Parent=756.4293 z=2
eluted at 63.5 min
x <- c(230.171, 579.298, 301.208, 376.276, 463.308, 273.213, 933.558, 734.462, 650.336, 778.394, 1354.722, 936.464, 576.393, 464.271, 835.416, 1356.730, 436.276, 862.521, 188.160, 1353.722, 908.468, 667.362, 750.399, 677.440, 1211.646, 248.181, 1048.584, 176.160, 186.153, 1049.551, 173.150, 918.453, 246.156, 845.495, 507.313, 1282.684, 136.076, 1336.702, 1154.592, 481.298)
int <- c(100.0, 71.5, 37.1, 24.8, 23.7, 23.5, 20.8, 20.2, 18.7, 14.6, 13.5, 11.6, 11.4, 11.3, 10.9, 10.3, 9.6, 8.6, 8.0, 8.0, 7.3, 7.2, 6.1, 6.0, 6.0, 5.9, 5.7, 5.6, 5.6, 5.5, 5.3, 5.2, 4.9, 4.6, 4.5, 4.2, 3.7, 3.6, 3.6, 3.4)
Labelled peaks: 376.276 [y1 +K(+229.16)], 463.308 [y2 +S], 576.393 [y3 +L], 677.440 [y4 +T], 734.462 [y5 +G], 862.521 [y6 +Q], 933.558 [y7 +A], 1048.584 [y8 +D], 1211.646 [y9 +Y], 301.208 [b1 +(+229.16)-A], 464.271 [b2 +Y], 579.298 [b3 +D], 650.336 [b4 +A], 778.394 [b5 +Q], 835.416 [b6 +G], 936.464 [b7 +T], 1049.551 [b8 +L], 845.495 [y6-NH3], 918.453 [b7-H2O], 273.213 [a1], 436.276 [a2], 750.399 [a5], 908.468 [a7], 136.076 [imm. Y], 230.171 [whole tag]
Match: (+229.16)-AYDAQGTLSK(+229.16) [99%]
Mods: a TMT 6/10/11-plex tag on the N-terminus and a TMT 6/10/11-plex tag on K10
Explained intensity: 83%
Bonds covered: 9 of 9
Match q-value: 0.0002
Measured neutral mass: 1510.844 Da
Cleavage: one end was not made by the enzyme
Residues the ladder does not order: none

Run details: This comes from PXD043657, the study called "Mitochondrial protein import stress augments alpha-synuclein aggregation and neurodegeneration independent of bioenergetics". The biological material was derived from Mus musculus. Experimental condition: material: spinal cord, Triton X-100 insoluble fraction; extract: 0.5% Triton X-100 insoluble fraction. Enzymatic digestion was performed using trypsin. MS/MS acquired on Orbitrap Fusion Lumos.